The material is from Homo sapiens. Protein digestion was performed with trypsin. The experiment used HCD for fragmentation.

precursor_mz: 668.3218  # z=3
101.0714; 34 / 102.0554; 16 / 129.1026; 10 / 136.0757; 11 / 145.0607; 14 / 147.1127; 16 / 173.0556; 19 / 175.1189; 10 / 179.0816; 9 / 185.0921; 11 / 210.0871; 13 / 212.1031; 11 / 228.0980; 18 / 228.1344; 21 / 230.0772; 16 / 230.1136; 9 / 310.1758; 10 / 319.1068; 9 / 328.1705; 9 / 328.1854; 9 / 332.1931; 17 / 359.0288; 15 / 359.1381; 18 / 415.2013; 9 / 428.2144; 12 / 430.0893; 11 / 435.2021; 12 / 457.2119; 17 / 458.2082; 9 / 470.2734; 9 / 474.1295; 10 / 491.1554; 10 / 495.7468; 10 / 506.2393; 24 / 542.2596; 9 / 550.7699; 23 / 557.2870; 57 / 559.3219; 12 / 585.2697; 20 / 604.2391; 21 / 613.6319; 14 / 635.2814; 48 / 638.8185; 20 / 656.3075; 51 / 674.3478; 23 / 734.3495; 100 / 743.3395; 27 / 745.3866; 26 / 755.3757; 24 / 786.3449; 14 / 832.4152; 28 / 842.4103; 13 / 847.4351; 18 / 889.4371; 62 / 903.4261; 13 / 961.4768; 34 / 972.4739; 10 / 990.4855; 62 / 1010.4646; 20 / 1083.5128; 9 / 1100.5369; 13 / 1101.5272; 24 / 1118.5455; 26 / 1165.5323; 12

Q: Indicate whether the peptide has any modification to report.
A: Yes, it has carbamylation on the N-terminus.

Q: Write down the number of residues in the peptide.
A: Its length is 19 residues.

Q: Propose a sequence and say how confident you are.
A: {"[Carbamyl]-SPMVEQAVQTGSADNLNAK": "99%"}

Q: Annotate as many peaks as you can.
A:
Imm-Q 101.07
Imm-E 102.06
y1-H2O 129.10
y1 147.11
b2-H2O 210.09
b2 228.10
PMV internal 328.17
y3 332.19
b3 359.14
VEQA internal 428.21
PMVE internal 457.21
b4 458.21
y10 2+ 495.75
y11-H2O 2+ 550.77
y5 559.32
PMVEQ internal 585.27
PMVEQA internal 656.31
y6 674.35
y7 745.39
b7 786.34
y8 832.42
y9 889.44
y10-H2O 972.47
y10 990.49
y11-H2O 1100.54
y11-NH3 1101.53
y11 1118.55

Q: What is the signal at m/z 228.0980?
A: Peak at m/z 228.0980, assigned b2: the first 2 residues (SP), charge 1+.

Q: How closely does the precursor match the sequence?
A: The calculated m/z is 668.3215, so the error is +0.5 ppm.